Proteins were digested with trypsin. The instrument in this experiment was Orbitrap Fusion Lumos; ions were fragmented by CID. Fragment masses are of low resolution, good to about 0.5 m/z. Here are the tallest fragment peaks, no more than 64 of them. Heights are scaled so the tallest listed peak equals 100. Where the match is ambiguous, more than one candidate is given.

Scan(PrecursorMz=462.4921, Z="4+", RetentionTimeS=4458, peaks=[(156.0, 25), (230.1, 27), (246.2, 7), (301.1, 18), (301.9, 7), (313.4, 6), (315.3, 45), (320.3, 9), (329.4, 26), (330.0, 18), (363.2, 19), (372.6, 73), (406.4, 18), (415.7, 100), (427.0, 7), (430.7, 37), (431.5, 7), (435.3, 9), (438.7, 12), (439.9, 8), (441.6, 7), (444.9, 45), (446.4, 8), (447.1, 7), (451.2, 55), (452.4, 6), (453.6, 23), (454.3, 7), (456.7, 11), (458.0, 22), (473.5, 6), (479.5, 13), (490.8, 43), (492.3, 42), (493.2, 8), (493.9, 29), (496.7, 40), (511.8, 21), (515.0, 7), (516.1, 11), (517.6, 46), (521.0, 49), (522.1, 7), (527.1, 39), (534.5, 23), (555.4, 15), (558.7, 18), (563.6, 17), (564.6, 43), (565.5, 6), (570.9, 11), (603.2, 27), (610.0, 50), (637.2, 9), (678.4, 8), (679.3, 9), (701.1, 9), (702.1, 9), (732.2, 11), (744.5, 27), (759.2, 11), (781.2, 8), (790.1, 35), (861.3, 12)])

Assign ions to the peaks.
156.0: y1+
516.1: y4+
603.2: y5+
732.2: y6+
861.3: y7+
431.5: y7++
610.0: y8++
678.4: y9++
492.3: b2+
315.3: b3++
493.9: b4++
372.6: b5+++
415.7: b6+++
444.9: b7+++
790.1: b9++
527.1: b9+++
564.6: b10+++
701.1: b8-H2O++
301.1: a1+
458.0: parent-H2O++++
493.2: b2+ M+1

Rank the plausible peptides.
1. [TMT6plex]-VYHK[TMT6plex]EESSC[Carbamidomethyl]IH | confident